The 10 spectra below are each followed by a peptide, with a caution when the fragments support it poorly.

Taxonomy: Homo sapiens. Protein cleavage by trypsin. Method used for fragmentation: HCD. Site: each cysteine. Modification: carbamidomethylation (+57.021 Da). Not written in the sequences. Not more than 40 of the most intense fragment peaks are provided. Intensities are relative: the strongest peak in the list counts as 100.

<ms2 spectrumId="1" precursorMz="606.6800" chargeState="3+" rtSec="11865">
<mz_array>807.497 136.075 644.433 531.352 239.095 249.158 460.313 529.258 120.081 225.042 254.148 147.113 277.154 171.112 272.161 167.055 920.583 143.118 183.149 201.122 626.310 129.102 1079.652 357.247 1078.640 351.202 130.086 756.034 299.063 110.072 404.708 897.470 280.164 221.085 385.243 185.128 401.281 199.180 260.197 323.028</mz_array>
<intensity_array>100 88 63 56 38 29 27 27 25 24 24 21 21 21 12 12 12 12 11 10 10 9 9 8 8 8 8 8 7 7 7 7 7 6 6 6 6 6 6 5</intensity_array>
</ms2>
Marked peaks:
- 807.497: y7
- 136.075: imm(Y)
- 644.433: y6
- 531.352: y5
- 249.158: int. LY-CO
- 460.313: y4
- 529.258: b5
- 147.113: y1
- 277.154: int. LY
- 171.112: b2
- 272.161: a3
- 920.583: y8
- 143.118: a2
- 201.122: int. LS
- 626.310: b6
- 129.102: y1-H2O
- 1079.652: y10 13C
- 1078.640: y10
- 130.086: y1-NH3
- 897.470: b9
- 385.243: int. LSAL
- 185.128: int. AL
- 260.197: y2
Suggested sequence: VAEQTPLSALYLASLIK selected as M+1
Est. probability: 0.75
Runners-up: VAEQ[Deamidated]TPLSALYLASLIK 0.15
The 1 Da shift has two readings: isotope or deamidation.
Taxon: Homo sapiens

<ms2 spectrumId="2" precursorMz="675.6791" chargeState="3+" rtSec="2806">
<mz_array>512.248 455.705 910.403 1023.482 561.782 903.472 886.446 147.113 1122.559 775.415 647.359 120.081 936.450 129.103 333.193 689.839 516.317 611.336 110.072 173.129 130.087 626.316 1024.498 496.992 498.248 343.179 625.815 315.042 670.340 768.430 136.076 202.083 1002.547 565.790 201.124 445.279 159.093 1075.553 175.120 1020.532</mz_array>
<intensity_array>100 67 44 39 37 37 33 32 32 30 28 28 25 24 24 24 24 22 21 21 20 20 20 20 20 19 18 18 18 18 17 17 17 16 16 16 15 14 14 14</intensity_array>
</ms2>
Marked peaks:
- 512.248: b9++
- 455.705: b8++
- 910.403: b8
- 1023.482: b9
- 561.782: b10++
- 903.472: y8
- 886.446: y8-NH3
- 147.113: y1
- 1122.559: b10
- 775.415: y7
- 647.359: y6
- 129.103: y1-H2O
- 689.839: b12++
- 516.317: y5
- 110.072: imm(H)
- 130.087: y1-NH3
- 626.316: b11++ 13C
- 625.815: b11++
- 1002.547: y9
- 445.279: y4
Suggested sequence: HASREEAELVQQMAANIK
Est. probability: 0.90
Cleavages seen: 8 of 17
Taxon: Homo sapiens
Stretches of unproven order: H1-E8, A15-I17

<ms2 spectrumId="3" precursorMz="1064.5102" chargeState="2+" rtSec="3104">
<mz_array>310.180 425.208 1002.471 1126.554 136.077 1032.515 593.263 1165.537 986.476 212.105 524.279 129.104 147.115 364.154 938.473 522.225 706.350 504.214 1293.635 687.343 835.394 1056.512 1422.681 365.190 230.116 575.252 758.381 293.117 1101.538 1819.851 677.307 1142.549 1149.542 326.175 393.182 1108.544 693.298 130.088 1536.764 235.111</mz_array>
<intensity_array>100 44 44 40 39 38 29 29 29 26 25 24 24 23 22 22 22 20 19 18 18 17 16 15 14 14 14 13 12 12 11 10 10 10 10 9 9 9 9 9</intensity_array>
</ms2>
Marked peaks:
- 310.180: y2
- 425.208: y3
- 1002.471: y8
- 1126.554: b10
- 136.077: imm(Y)
- 1032.515: precursor-CH4SO++
- 593.263: b6
- 1165.537: y9
- 212.105: b3-H2O
- 524.279: y4
- 129.104: y1-H2O
- 147.115: y1
- 364.154: int. AYE
- 938.473: y8-CH4SO
- 522.225: b5
- 706.350: b7
- 504.214: b5-H2O
- 1293.635: y10
- 687.343: y5
- 835.394: b8
- 1422.681: y11
- 230.116: b3
- 575.252: b6-H2O
- 758.381: y6
- 293.117: int. YE
- 1101.538: y9-CH4SO
- 677.307: b12-NH3++
- 393.182: b4
- 1108.544: b10-H2O
- 693.298: int. PM[Oxidation]AYVD
- 130.088: y1-NH3
- 235.111: int. AY
Suggested sequence: ASAYEALEKYPM[Oxidation]AYVDYK
Est. probability: 0.99
Cleavages seen: 14 of 17
Taxon: Homo sapiens
Stretches of unproven order: A1-A3, P11-M12

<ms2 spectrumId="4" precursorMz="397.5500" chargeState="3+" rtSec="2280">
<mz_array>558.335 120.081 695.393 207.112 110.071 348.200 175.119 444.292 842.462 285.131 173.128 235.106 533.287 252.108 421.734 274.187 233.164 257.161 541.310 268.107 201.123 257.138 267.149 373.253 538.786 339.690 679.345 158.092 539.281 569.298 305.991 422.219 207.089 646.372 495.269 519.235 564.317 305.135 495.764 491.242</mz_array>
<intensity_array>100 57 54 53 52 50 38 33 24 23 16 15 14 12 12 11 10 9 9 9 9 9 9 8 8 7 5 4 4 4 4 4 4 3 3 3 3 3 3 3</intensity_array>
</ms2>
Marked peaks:
- 558.335: y5
- 120.081: imm(F)
- 695.393: y6
- 207.112: int. SF-CO
- 110.071: imm(H)
- 348.200: y6++
- 175.119: y1
- 444.292: y4
- 842.462: y7
- 173.128: a2
- 235.106: int. SF
- 252.108: int. HN
- 421.734: y7++
- 274.187: y2
- 257.161: y2-NH3
- 541.310: y5-NH3
- 201.123: b2
- 373.253: y3
- 538.786: y9++
- 339.690: y6-NH3++
- 158.092: y1-NH3
- 519.235: int. SFFH
Suggested sequence: ISFFHNAVVR selected as M+1
Est. probability: 0.90
Cleavages seen: 9 of 9
Taxon: Homo sapiens
Stretches of unproven order: none

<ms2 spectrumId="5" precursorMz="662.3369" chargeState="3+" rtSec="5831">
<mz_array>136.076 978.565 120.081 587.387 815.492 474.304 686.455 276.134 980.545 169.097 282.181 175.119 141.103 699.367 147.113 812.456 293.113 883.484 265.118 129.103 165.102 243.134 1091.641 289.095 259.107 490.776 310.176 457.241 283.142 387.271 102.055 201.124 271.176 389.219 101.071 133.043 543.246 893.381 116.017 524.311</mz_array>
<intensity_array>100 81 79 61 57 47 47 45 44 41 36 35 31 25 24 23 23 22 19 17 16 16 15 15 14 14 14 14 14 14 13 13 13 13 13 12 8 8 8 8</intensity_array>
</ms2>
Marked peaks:
- 136.076: imm(Y)
- 978.565: y8
- 120.081: imm(F)
- 587.387: y5
- 815.492: y7
- 474.304: y4
- 686.455: y6
- 276.134: b2
- 175.119: y1
- 293.113: int. YE
- 265.118: int. YE-CO
- 1091.641: y9
- 289.095: int. CQ
- 259.107: b2-NH3
- 387.271: y3
- 102.055: imm(E)
- 201.124: int. LS
- 271.176: y2-NH3
- 389.219: b3
- 101.071: imm(Q)
- 133.043: imm(C(cam))
- 893.381: b7
Suggested sequence: FQLTDCQIYEVLSVIR selected as M+1
Est. probability: 0.65
Runners-up: FQLTDCQ[Deamidated]IYEVLSVIR 0.25
The 1 Da shift has two readings: isotope or deamidation.
Taxon: Homo sapiens

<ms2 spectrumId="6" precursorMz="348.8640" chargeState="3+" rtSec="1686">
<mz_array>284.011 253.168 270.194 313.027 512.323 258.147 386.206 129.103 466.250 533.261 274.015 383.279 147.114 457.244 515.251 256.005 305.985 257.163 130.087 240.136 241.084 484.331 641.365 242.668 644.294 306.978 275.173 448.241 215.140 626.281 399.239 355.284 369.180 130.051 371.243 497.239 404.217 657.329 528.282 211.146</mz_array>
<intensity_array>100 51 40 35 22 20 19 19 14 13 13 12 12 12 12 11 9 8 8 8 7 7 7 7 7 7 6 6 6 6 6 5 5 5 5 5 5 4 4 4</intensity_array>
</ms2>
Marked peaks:
- 253.168: b2-NH3
- 270.194: b2
- 512.323: b4
- 258.147: y2-NH3
- 386.206: y3-H2O
- 129.103: y1-H2O
- 466.250: y7++
- 533.261: y4
- 383.279: b3
- 147.114: y1
- 457.244: y7-H2O++
- 515.251: y4-H2O
- 257.163: y2-H2O
- 130.087: y1-NH3
- 484.331: a4
- 641.365: b5
- 644.294: y5-H2O
- 275.173: y2
- 399.239: int. RLE
- 355.284: a3
- 404.217: y3
- 528.282: int. RLEE
Suggested sequence: LRLEEEQK
Est. probability: 0.99
Cleavages seen: 7 of 7
Taxon: Homo sapiens
Stretches of unproven order: none

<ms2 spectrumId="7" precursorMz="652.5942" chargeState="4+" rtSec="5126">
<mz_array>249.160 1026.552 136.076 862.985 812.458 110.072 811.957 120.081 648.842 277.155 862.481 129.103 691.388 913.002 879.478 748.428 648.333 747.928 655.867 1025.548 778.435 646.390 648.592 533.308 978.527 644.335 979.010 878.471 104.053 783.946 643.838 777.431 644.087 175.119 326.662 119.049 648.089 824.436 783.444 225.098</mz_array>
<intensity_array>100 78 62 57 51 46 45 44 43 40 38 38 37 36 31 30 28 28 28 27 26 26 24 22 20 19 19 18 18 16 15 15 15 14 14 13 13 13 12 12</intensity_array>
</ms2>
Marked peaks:
- 136.076: imm(Y)
- 862.985: y16++ 13C
- 812.458: y15++ 13C
- 110.072: imm(H)
- 811.957: y15++
- 862.481: y16++
- 691.388: y12++
- 913.002: y17++
- 748.428: y13++ 13C
- 648.333: precursor-NH3++++
- 747.928: y13++
- 655.867: y11++
- 978.527: y18++
- 104.053: imm(M)
- 783.946: y14++ 13C
- 175.119: y1
- 326.662: b6++
- 648.089: precursor-H2O++++
- 783.444: y14++
- 225.098: b2
Suggested sequence: HSNNKAMTTGAIAAMLSTILYSRR
Est. probability: 0.90
Cleavages seen: 10 of 23
Taxon: Homo sapiens
Stretches of unproven order: H1-S2, N3-A6, A14-R23

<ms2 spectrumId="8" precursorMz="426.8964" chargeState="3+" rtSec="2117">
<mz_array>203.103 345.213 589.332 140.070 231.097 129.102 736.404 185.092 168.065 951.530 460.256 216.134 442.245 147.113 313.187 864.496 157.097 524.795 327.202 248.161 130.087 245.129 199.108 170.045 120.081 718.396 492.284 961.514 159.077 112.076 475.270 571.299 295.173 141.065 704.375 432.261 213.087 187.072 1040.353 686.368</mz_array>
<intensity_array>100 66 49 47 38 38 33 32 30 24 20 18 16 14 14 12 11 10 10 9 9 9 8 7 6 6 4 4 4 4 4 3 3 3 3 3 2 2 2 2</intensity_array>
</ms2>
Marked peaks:
- 203.103: a2
- 345.213: y3
- 589.332: y5
- 231.097: b2
- 129.102: y1-H2O
- 736.404: y6
- 185.092: int. PS
- 951.530: y8
- 460.256: int. PSKF
- 216.134: int. SK
- 147.113: y1
- 313.187: int. PSK
- 864.496: y7
- 157.097: int. PS-CO
- 524.795: y9++
- 327.202: y3-H2O
- 248.161: y2
- 130.087: y1-NH3
- 245.129: int. FP
- 199.108: int. PT
- 120.081: imm(F)
- 718.396: y6-H2O
- 492.284: y4
- 295.173: y5++
- 704.375: int. PSKFPF
- 213.087: b2-H2O
Suggested sequence: TEPSKFPFPTK
Est. probability: 0.99
Cleavages seen: 9 of 10
Taxon: Homo sapiens
Stretches of unproven order: T1-E2

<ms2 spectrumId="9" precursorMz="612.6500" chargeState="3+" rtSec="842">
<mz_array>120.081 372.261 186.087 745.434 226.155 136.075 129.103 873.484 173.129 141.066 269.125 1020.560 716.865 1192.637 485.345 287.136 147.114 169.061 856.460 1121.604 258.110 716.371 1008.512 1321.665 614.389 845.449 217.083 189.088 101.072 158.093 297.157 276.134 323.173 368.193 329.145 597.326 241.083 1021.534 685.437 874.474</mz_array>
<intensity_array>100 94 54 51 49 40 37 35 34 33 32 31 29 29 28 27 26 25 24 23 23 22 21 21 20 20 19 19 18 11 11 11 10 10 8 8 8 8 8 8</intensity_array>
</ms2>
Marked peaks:
- 120.081: imm(F)
- 372.261: y3
- 186.087: b2
- 745.434: y6
- 226.155: int. PK
- 129.103: y1-H2O
- 873.484: y7
- 269.125: b3-H2O
- 1020.560: y8
- 716.865: y12-NH3++
- 1192.637: y10
- 485.345: y4
- 287.136: b3
- 147.114: y1
- 169.061: b2-NH3
- 856.460: y7-NH3
- 1121.604: y9
- 258.110: int. QE
- 716.371: y12-H2O++
- 1321.665: y11
- 614.389: y5
- 101.072: imm(Q)
- 158.093: a2
- 276.134: int. FQ
- 368.193: b4-H2O
- 329.145: int. QEA
Suggested sequence: ANTVQEATFQMELPKK selected as M+1
Est. probability: 0.90
Cleavages seen: 12 of 15
Taxon: Homo sapiens
Stretches of unproven order: A1-N2, V4-Q5, P14-K15

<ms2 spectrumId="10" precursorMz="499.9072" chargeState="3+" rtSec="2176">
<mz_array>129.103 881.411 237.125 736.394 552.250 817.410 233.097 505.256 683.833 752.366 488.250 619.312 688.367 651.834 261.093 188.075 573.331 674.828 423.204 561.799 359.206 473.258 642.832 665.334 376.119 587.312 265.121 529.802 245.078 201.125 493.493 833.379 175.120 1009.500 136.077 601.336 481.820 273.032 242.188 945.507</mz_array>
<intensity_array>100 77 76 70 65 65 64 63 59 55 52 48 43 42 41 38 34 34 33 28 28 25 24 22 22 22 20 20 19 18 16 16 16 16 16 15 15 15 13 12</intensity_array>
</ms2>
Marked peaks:
- 881.411: y7
- 552.250: y4
- 817.410: y7-CH4SO
- 233.097: a2
- 505.256: y8++
- 683.833: y11++
- 752.366: y6
- 488.250: y4-CH4SO
- 619.312: y10++
- 688.367: y6-CH4SO
- 651.834: y11-CH4SO++
- 261.093: b2
- 674.828: y11-H2O++
- 423.204: y3
- 561.799: y9++
- 359.206: y3-CH4SO
- 473.258: y8-CH4SO++
- 665.334: y5
- 376.119: b3
- 587.312: y10-CH4SO++
- 529.802: y9-CH4SO++
- 245.078: int. ED
- 201.125: int. SI
- 833.379: b7
- 175.120: y1
- 1009.500: y8
- 601.336: y5-CH4SO
- 242.188: int. IK
- 945.507: y8-CH4SO
Suggested sequence: MEDIKESIETM[Oxidation]R
Est. probability: 0.99
Cleavages seen: 10 of 11
Taxon: Homo sapiens
Stretches of unproven order: T10-M11